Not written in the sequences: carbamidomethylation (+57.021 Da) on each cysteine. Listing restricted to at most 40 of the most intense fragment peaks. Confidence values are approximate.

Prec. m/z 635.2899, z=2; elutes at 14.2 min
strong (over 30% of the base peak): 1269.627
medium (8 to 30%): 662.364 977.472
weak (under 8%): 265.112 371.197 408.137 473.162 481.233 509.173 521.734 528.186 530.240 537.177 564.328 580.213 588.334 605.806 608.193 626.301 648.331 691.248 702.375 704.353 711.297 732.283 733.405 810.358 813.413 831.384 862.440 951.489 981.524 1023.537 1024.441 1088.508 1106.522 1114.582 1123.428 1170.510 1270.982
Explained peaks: 662.364: y6; 733.405: y7 +A; 862.440: y8 +E; 977.472: y9 +D; 1106.522: y10 +E; 408.137: b3 +YED; 537.177: b4 +E; 1088.508: y10-H2O; 691.248: b6-H2O; 265.112: a2
Match: YEDEATTDVVK
Probability: 99%
Mods: none
Formula: C54H84N12O23
Calculated monoisotopic mass: 1268.5772 Da
Error: -9.4 ppm
Matched intensity: 31%
Bonds covered: 5 of 10
Observed mass: 1268.565 Da
Residues the ladder does not order: T6-K11

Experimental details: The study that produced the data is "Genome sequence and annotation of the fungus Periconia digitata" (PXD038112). The sample derives from Periconia digitata. Conditions of this sample: strain: Y3 (CNCM I-4278); material: mycelium. The proteins underwent trypsin digestion. Instrument for these spectra: timsTOF Pro.